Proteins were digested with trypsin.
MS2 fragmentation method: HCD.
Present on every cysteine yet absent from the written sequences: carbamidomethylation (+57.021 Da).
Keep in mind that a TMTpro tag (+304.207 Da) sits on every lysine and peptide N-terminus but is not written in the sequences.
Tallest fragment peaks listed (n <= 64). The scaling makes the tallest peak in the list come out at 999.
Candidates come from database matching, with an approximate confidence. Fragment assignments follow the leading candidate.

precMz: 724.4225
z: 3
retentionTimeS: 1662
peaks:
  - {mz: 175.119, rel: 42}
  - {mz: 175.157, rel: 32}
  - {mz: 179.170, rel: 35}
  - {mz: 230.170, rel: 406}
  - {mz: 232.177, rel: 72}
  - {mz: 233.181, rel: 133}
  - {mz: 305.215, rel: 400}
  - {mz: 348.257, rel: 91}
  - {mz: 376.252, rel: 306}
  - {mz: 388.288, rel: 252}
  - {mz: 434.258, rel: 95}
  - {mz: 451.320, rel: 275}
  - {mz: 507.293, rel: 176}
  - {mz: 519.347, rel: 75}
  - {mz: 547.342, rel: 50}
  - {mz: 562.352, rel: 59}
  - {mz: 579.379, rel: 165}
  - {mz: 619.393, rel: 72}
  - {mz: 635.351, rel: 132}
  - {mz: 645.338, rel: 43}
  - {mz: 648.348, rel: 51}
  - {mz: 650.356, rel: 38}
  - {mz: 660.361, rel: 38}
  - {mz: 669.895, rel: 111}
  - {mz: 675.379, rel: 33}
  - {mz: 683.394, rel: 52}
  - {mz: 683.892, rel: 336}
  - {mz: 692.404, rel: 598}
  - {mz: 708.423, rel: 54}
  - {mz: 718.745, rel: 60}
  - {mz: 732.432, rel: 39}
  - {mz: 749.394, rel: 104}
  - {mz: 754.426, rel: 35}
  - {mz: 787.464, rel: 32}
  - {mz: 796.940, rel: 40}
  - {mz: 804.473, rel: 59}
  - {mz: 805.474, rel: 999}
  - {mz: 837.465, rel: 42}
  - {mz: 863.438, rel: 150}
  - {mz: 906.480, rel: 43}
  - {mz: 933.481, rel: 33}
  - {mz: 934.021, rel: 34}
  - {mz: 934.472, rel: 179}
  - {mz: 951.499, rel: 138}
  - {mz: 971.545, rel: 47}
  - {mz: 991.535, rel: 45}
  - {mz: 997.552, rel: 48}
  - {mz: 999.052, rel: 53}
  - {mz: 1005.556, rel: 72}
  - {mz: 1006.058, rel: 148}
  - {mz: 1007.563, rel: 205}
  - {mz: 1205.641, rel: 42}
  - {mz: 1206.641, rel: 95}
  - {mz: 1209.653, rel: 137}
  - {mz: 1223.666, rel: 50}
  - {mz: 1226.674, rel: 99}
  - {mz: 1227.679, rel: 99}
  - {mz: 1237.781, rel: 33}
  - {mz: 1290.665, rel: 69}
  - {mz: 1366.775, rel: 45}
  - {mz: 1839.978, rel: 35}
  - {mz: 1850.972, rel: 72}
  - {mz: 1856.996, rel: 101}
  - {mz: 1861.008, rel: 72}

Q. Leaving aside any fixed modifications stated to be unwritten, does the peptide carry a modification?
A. The answer is no.

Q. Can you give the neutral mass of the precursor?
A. 2170.246 Da [(m/z − 1.00728) × 3].

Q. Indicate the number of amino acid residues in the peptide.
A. It contains 11 residues.

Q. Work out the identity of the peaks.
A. y(1) +K at 451.320, y(2) +Q at 579.379, y(3) +E at 708.423, y(4) +P at 805.474, y(5) +K at 1237.781, y(5)^2+ at 619.393, b(1) +A at 376.252, b(2) +M at 507.293, b(3) +Q at 635.351, b(4) +N at 749.394, b(5) +N at 863.438, b(6) +A at 934.472, b(7) +K at 1366.775, b(7)^2+ at 683.892, b(9)^2+ +PE at 796.940, y(2)-NH3 at 562.352, y(4)-H2O at 787.464, b(7)-NH3^2+ at 675.379, a(1) at 348.257, a(6) at 906.480, precursor-NH3^3+ at 718.745, internal-NNAK at 732.432, cleaved tag at 305.215

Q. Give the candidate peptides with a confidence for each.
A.
1) AMQNNAKPEQK, probability 99%

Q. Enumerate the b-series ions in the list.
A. b1, b2, b3, b4, b5, b6, b7 and b9.

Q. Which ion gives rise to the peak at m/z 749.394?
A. m/z 749.394 is b(4): the first 4 residues (AMQN), charge 1+.

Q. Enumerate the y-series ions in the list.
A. y1, y2, y3, y4 and y5.

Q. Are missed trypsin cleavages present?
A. Count: 0.